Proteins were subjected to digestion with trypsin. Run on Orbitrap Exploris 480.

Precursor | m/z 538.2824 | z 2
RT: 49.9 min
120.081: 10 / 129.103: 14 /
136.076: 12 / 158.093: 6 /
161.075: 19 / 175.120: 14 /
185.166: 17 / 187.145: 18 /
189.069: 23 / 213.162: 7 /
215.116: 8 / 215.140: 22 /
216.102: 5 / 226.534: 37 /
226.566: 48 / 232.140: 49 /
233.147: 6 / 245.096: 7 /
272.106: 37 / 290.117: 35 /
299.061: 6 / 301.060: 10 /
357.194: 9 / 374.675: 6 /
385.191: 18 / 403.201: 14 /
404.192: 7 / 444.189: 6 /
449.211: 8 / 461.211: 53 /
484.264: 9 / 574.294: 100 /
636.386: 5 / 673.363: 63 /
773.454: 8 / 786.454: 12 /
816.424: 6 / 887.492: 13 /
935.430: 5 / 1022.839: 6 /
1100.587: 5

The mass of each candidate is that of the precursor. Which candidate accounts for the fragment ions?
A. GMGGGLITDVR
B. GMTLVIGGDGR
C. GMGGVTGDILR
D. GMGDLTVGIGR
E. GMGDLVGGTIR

B, peptide GMTLVIGGDGR.

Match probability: 99%
Labelled peaks:
  574.29 y6
  673.36 y7
  461.21 y5
  232.14 y2
  272.11 b3-H2O
  290.12 b3
  189.07 b2
  215.14 int(TL)
  161.08 a2
  187.15 int(TL-CO)
  385.19 b4-H2O
  185.17 int(LV-CO)
  175.12 y1
  403.20 b4
  887.49 y9
  786.45 y8
  484.26 b5-H2O
  215.12 y2-NH3
  404.19 y4
  213.16 int(LV)
  444.19 y5-NH3
  158.09 y1-NH3